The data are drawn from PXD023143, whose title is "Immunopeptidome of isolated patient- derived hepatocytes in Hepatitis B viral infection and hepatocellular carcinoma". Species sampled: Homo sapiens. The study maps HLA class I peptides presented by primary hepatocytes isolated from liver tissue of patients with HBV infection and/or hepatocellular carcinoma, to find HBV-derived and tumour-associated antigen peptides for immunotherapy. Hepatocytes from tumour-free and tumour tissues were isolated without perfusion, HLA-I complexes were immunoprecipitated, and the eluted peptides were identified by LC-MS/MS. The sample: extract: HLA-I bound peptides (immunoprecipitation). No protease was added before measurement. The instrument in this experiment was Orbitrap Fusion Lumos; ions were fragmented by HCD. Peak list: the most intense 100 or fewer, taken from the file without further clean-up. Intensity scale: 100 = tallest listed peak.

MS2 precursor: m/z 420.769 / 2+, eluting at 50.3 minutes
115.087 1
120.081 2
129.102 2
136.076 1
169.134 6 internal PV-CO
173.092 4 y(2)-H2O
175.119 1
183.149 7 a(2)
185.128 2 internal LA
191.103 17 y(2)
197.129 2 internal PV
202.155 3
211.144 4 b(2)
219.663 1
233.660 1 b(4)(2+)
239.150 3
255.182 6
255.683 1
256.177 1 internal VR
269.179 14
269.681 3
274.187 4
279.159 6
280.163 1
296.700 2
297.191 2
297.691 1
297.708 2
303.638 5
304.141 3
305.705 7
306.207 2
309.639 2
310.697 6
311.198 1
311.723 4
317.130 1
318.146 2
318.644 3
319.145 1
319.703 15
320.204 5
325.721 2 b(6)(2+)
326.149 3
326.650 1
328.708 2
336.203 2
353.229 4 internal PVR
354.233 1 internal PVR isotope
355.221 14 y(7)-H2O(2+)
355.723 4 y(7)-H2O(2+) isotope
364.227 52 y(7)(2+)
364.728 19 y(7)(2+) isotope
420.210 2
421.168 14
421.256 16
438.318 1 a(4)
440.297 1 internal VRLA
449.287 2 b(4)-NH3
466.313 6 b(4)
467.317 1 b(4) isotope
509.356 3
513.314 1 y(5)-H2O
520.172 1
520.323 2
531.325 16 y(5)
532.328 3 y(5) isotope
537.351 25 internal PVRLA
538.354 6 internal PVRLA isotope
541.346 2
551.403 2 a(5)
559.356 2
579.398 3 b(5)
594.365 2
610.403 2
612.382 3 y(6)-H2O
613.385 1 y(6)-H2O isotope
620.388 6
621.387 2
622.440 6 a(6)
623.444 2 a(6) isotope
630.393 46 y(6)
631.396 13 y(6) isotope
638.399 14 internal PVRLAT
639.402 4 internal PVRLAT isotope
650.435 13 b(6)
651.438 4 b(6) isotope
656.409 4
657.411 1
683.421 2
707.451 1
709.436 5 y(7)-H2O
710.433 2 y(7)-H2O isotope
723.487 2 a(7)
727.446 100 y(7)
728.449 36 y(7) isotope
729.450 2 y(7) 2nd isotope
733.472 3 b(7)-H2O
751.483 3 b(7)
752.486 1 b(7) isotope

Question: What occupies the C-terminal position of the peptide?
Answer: Residue: alanine (A).

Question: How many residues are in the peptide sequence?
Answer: Number of residues: 8.

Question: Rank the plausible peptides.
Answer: LPVRLATA
Confidence in the match: 0.99

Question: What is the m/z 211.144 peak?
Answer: The ion observed at m/z 211.144 is b(2). It represents the first 2 residues (LP), charge 1+.

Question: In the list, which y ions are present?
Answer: y2, y5, y6 and y7.